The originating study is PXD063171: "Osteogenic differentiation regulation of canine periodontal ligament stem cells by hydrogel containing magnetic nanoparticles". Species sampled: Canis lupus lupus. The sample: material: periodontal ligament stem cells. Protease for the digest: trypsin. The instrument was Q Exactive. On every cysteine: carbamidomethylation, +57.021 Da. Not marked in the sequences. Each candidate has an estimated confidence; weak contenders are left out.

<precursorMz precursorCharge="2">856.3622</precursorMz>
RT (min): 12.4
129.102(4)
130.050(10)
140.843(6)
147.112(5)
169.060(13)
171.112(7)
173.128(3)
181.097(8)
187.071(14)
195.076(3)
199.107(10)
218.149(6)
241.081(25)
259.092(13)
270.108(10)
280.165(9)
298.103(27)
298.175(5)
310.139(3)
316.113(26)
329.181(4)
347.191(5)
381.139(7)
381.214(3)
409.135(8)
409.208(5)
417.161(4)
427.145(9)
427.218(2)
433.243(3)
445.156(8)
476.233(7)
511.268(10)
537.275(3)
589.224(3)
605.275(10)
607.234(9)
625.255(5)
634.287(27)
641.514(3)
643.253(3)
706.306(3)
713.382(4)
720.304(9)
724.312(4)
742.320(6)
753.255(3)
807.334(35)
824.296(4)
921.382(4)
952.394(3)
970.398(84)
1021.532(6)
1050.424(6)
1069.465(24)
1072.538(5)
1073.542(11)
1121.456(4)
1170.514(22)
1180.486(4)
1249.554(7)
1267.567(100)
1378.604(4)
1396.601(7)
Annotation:
147.112	y1 +K
218.149	y2 +A
347.191	y3 +E
476.233	y4 +E
605.275	y5 +E
720.304	y6 +D
807.334	y7 +S
970.398	y8 +Y
1069.465	y9 +V
1170.514	y10 +T
1267.567	y11 +P
634.287	y11^2
1396.601	y12 +E
187.071	b2 +EG
316.113	b3 +E
445.156	b4 +E
643.253	b6 +PT
742.320	b7 +V
129.102	y1-H2O
329.181	y3-H2O
952.394	y8-H2O
1249.554	y11-H2O
1378.604	y12-H2O
169.060	b2-H2O
298.103	b3-H2O
427.145	b4-H2O
724.312	b7-H2O
417.161	a4
171.112	int. PT-CO
181.097	int. PT-H2O
199.107	int. PT
241.081	int. EE-H2O
259.092	int. EE
280.165	int. PTV-H2O
298.175	int. PTV
427.218	int. EPTV
Peptide: EGEEPTVYSDEEEAK
Reliability: 99%
Molecular formula: C71H106N16O33 | Error: -0.6 ppm | Share of listed intensity explained: 79% | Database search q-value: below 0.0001 | Stretches of unproven order: E1-G2